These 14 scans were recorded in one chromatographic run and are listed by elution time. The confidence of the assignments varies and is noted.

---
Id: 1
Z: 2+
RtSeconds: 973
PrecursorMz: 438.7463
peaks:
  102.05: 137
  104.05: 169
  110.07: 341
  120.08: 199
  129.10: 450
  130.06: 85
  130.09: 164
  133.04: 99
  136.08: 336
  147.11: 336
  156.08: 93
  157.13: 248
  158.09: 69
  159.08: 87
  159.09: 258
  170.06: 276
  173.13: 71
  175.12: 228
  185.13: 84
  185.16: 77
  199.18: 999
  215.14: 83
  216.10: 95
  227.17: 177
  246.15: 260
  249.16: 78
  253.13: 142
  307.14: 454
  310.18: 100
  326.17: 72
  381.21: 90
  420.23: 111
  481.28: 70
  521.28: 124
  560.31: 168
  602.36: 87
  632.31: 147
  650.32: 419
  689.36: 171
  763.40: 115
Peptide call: LIETIC(+57.02)K
Posterior probability: 98%
Order not shown by the fragments: none
Fragment ions:
y(1) 147.11
y(2) 307.14
y(3) 420.23
y(4) 521.28
y(5) 650.32
y(6) 763.40
b(2) 227.17
y(1)-H2O 129.10
y(1)-NH3 130.09
y(5)-H2O 632.31
a(2) 199.18
imm(E) 102.05
imm(C(cam)) 133.04

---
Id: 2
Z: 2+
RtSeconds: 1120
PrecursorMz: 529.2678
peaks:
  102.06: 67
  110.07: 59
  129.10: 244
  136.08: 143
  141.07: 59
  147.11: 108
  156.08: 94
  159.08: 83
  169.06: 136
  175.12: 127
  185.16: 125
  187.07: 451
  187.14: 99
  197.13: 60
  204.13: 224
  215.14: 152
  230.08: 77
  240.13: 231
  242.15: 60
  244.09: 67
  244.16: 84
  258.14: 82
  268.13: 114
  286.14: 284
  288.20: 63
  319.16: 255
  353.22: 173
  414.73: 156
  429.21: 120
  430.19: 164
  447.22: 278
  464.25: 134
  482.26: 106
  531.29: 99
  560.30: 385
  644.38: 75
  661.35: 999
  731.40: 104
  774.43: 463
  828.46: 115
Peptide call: DNPSLLNER
Posterior probability: 90%
Order not shown by the fragments: D1-N2, L6-E8
Fragment ions:
y(1) 175.12
y(4) 531.29
y(5) 644.38
y(6) 731.40
y(7) 828.46
y(7)^2 414.73
b(2) 230.08
imm(E) 102.06

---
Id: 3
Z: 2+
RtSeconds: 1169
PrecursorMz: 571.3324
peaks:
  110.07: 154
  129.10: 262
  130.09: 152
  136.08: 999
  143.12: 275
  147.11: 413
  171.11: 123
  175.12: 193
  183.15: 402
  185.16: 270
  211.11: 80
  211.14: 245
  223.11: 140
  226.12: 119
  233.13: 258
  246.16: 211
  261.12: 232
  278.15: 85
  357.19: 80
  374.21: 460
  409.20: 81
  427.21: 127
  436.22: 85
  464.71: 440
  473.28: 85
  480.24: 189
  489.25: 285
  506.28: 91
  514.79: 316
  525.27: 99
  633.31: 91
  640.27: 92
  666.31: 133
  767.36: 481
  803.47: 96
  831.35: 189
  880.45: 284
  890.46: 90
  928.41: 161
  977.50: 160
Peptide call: LPQQLSQTVK
Posterior probability: 90%
Order not shown by the fragments: Q4-V9
Fragment ions:
y(1) 147.11
y(7) 803.47
y(9)^2 514.79
b(2) 211.14
y(1)-H2O 129.10
y(1)-NH3 130.09
y(9)-NH3^2 506.28
a(2) 183.15

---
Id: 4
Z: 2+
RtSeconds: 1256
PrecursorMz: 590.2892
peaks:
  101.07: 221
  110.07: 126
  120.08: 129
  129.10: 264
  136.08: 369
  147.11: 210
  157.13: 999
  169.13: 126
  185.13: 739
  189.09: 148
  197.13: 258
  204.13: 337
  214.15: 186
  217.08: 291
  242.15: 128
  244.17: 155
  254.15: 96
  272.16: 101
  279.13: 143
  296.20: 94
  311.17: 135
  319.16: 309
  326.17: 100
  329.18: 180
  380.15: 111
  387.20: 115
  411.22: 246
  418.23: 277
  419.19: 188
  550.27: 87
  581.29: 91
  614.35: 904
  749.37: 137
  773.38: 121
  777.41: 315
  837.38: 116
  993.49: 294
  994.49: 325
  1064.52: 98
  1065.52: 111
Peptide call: QLTPM(+15.99)DLAM(+15.99)K
Posterior probability: 90%
Order not shown by the fragments: Q1-L2, P4-M9
Fragment ions:
y(1) 147.11
y(7) 837.38
y(7)^2 419.19
b(2) 242.15
y(1)-H2O 129.10
y(7)-CH4SO 773.38
y(7)-CH4SO^2 387.20
b(3)-NH3 326.17
a(1) 101.07
a(2) 214.15
prec-H2O^2 581.29

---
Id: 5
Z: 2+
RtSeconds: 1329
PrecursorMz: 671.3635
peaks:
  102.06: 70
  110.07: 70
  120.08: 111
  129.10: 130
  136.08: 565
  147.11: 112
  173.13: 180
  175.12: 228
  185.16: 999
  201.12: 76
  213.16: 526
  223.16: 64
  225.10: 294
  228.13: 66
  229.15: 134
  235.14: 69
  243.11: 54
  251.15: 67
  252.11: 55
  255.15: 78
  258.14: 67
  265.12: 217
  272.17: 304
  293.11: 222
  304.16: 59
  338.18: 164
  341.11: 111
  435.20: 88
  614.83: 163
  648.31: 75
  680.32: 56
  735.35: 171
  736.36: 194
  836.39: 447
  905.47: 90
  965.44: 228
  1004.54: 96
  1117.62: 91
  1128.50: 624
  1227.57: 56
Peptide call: SHLVSLSNESLR
Posterior probability: 80%
Other possibilities: SHLKMRVWER, probability 5%; none of these, probability 15%
Fragment ions, taking the likeliest candidate:
y(1) 175.12
y(8) 905.47
y(9) 1004.54
y(10) 1117.62
b(2) 225.10
b(3) 338.18
imm(E) 102.06
imm(H) 110.07

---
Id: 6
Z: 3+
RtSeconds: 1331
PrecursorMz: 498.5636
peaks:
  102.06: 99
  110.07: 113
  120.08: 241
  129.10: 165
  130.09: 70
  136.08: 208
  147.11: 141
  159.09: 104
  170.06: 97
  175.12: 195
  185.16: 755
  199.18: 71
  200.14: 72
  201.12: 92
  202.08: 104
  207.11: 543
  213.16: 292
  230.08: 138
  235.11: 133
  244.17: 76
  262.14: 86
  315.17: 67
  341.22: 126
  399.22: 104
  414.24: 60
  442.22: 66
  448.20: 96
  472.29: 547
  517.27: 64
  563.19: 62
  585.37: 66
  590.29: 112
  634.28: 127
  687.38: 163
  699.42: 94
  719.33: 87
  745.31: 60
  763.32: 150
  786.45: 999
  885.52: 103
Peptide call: MC(+57.02)AEAIVEGSQNGK
Posterior probability: 90%
Order not shown by the fragments: M1-A5, I6-V7, G9-G13
Fragment ions:
y(1) 147.11
y(6) 590.29
y(7) 719.33
b(5) 563.19
y(1)-H2O 129.10
y(1)-NH3 130.09
imm(E) 102.06

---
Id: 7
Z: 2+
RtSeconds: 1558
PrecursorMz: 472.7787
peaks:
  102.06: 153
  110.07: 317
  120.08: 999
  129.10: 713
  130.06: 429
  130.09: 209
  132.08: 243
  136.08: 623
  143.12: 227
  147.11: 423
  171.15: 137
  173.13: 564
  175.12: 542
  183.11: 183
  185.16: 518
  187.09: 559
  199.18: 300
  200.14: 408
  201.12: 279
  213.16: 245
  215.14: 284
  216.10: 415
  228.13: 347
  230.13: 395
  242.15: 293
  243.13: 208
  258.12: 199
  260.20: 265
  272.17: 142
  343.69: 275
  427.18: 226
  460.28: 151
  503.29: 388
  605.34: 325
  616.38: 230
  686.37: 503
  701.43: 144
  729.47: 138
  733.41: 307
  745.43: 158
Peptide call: TNLISAVAR
Posterior probability: 90%
Other possibilities: AKELTNIR, probability 5%
Order not shown by the fragments: T1-N2, S5-A8
Fragment ions, taking the likeliest candidate:
y(1) 175.12
y(5) 503.29
y(6) 616.38
y(7) 729.47
b(2) 216.10

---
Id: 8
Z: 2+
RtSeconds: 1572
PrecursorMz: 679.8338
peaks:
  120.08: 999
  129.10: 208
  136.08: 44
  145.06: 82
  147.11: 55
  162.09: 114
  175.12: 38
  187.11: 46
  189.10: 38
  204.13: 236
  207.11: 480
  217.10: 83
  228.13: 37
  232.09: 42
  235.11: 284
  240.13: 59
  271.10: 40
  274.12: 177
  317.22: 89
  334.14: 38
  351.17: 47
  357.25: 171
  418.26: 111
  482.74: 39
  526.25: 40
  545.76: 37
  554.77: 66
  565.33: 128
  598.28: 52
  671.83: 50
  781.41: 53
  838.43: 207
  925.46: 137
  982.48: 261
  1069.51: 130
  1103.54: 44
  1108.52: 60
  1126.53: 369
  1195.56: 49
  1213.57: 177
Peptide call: LNDENADMVPLK
Posterior probability: 90%
Order not shown by the fragments: L1-N2, D3-V9, P10-L11
Fragment ions:
y(1) 147.11
y(3) 357.25
b(2) 228.13
y(1)-H2O 129.10

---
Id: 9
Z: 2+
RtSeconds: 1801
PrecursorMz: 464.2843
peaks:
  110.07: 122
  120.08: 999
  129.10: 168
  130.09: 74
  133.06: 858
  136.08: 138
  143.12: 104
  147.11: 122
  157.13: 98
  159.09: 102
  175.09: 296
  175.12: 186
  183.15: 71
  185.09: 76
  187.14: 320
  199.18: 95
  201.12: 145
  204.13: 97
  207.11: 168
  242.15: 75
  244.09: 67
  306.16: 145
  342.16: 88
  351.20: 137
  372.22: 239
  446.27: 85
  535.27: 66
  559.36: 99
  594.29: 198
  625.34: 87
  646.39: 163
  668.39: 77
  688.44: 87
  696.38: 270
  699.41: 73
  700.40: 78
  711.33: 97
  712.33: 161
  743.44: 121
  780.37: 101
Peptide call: LAPSLASLR
Posterior probability: 99%
Order not shown by the fragments: L1-A2, A6-L8
Fragment ions:
y(1) 175.12
y(4) 446.27
y(5) 559.36
y(6) 646.39
y(7) 743.44
y(7)^2 372.22
b(4)-H2O 351.20
a(2) 157.13

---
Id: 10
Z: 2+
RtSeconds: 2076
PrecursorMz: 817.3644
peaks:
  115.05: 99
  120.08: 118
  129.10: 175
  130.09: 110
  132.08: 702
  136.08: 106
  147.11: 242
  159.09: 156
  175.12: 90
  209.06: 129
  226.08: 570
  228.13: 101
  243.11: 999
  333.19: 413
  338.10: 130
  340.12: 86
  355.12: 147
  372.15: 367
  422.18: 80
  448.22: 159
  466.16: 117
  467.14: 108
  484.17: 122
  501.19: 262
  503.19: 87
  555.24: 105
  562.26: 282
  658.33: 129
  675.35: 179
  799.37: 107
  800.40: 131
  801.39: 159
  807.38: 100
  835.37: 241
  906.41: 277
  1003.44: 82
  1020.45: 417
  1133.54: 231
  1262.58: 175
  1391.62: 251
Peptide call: NQEELNAC(+57.02)LNDWK
Posterior probability: 99%
Order not shown by the fragments: N1-Q2
Fragment ions:
y(1) 147.11
y(2) 333.19
y(3) 448.22
y(4) 562.26
y(5) 675.35
y(6) 835.37
y(7) 906.41
y(8) 1020.45
y(9) 1133.54
y(10) 1262.58
y(11) 1391.62
b(2) 243.11
b(3) 372.15
b(4) 501.19
y(1)-H2O 129.10
y(1)-NH3 130.09
y(8)-NH3 1003.44
b(2)-NH3 226.08
b(3)-NH3 355.12
b(4)-NH3 484.17
internal-LN 228.13
internal-C(+57.02)LND 503.19
imm(W) 159.09

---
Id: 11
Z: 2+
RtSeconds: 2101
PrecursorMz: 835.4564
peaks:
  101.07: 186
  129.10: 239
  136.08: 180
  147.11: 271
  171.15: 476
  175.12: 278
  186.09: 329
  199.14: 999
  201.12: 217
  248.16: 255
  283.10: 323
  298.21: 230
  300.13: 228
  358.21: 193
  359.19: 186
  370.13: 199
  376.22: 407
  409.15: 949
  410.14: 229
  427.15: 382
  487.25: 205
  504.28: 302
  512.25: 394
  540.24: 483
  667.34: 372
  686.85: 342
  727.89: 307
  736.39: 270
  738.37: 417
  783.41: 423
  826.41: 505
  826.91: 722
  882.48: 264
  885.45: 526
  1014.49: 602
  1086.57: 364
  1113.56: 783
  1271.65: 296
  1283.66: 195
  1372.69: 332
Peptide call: VVVTGGAGFVGSHLVDR
Posterior probability: 90%
Order not shown by the fragments: G5-A7, G8-F9, G11-D16
Fragment ions:
y(1) 175.12
y(7) 783.41
y(8) 882.48
y(10) 1086.57
y(13) 1271.65
y(14) 1372.69
y(14)^2 686.85
y(15)^2 736.39
b(2) 199.14
b(3) 298.21
a(2) 171.15
Likely interfering peptide: QGNSGIVEFAYQQTK, charge 2, m/z 835.42; its peaks: y(1) 147.11, b(2) 186.09, y(2) 248.16, b(3) 300.13, y(3) 376.22, y(4) 504.28, y(5) 667.34, y(6) 738.37, y(7) 885.45, y(8) 1014.49, y(9) 1113.56, y(11) 1283.66

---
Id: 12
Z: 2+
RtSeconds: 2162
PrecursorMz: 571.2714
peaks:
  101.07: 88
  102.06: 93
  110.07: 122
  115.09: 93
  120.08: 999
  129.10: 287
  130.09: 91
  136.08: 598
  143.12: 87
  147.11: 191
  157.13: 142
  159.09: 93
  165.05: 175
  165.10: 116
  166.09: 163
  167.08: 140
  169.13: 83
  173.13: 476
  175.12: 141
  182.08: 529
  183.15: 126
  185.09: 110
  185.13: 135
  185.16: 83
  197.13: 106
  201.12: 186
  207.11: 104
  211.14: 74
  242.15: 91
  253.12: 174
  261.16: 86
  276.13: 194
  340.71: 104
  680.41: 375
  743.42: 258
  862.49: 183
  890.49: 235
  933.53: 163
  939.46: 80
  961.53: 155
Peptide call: M(+15.99)EFASLWNK
Posterior probability: 90%
Order not shown by the fragments: M1-W7
Fragment ions:
y(1) 147.11
y(2) 261.16
y(1)-H2O 129.10
y(1)-NH3 130.09
imm(E) 102.06
imm(F) 120.08
imm(W) 159.09

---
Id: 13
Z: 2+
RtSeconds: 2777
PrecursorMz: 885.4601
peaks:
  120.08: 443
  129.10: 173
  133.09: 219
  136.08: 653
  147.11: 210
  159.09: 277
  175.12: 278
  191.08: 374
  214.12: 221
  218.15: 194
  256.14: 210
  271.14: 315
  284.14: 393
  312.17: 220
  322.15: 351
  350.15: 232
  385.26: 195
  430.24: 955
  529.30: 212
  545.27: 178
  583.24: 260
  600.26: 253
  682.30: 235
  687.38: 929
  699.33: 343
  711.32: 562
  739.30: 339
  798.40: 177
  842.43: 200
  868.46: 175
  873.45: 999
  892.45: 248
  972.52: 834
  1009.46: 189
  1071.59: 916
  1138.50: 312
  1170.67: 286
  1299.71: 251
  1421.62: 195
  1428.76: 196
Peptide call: VNGAEEVVVWGTGSPLR
Posterior probability: 99%
Order not shown by the fragments: V1-N2, G11-T12, G13-S14, P15-L16
Fragment ions:
y(1) 175.12
y(3) 385.26
y(5) 529.30
y(7) 687.38
y(8) 873.45
y(9) 972.52
y(10) 1071.59
y(11) 1170.67
y(12) 1299.71
y(13) 1428.76
b(2) 214.12
b(3) 271.14
b(6) 600.26
b(7) 699.33
b(8) 798.40
b(6)-NH3 583.24
b(7)-NH3 682.30
imm(W) 159.09

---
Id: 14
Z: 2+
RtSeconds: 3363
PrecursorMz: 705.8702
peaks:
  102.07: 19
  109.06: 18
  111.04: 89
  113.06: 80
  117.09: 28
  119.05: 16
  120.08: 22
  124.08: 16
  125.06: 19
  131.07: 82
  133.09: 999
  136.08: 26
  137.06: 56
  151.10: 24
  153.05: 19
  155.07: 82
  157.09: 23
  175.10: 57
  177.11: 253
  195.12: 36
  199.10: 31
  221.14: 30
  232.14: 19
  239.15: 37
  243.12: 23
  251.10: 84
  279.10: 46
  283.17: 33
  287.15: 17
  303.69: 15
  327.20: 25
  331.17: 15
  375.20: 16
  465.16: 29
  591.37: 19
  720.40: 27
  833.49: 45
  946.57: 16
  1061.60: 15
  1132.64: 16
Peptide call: DYADILEFLVGR
Posterior probability: 90%
Order not shown by the fragments: D1-Y2, F8-V10, G11-R12
Fragment ions:
y(2) 232.14
y(5) 591.37
y(6) 720.40
y(7) 833.49
y(8) 946.57
y(9) 1061.60
y(10) 1132.64
b(2) 279.10
b(4) 465.16
a(2) 251.10
imm(F) 120.08
imm(Y) 136.08

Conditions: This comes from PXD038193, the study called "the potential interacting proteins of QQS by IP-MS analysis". Source organism: Arabidopsis thaliana. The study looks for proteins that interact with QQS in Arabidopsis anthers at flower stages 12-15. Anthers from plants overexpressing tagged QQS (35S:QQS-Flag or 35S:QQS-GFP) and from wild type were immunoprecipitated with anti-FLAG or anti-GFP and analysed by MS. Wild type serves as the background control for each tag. Peptides were produced with trypsin as the protease. Fragmentation was carried out by HCD, with LTQ as the instrument.